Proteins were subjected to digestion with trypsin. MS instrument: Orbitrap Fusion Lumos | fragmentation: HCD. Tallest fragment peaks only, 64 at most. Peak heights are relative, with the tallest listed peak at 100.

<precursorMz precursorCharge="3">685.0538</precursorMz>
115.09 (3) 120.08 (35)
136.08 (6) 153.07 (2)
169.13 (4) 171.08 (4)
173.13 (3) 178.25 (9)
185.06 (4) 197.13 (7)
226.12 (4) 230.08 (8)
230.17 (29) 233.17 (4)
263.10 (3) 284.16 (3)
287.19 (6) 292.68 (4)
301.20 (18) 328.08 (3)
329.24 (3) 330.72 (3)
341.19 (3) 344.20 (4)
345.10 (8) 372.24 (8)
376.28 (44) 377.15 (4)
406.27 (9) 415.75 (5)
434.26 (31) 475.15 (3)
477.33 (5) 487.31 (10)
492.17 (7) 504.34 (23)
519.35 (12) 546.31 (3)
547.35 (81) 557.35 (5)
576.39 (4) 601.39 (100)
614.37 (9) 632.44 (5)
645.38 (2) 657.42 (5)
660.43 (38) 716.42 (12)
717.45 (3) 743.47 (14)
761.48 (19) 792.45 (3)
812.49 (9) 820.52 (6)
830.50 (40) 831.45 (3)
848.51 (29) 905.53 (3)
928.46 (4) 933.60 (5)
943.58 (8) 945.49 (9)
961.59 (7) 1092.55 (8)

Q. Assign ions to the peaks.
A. y1 = 376.28, y2 = 504.34, y3 = 601.39, y3^2+ = 301.20, y4 = 716.42, y6 = 945.49, y7 = 1092.55, b1 = 287.19, b2 = 434.26, b3 = 547.35, b4 = 660.43, b5 = 761.48, b6 = 848.51, b7 = 961.59, y2-NH3 = 487.31, y3-NH3^2+ = 292.68, y6-NH3 = 928.46, b5-H2O = 743.47, b6-H2O = 830.50, b7-H2O = 943.58, a2 = 406.27, a3 = 519.35, a4 = 632.44, a6 = 820.52, a7 = 933.60, internal-PQ = 226.12, internal-DN = 230.08, internal-FD = 263.10, internal-DND = 345.10, internal-FDN = 377.15, internal-FDND = 492.17, imm(F) = 120.08, cleaved tag = 230.17

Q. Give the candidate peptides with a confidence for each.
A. [TMT6plex]-GFIITSIFDNDPQK[TMT6plex] (near certain, 99%)

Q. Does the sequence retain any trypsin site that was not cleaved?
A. None were missed.

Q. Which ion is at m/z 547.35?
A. Assignment for m/z 547.35: b3, i.e. the first 3 residues (GFI), charge 1+.

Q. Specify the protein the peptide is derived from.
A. Redox-sensing transcriptional repressor Rex (rex, B8FVF9), residues 108 to 121.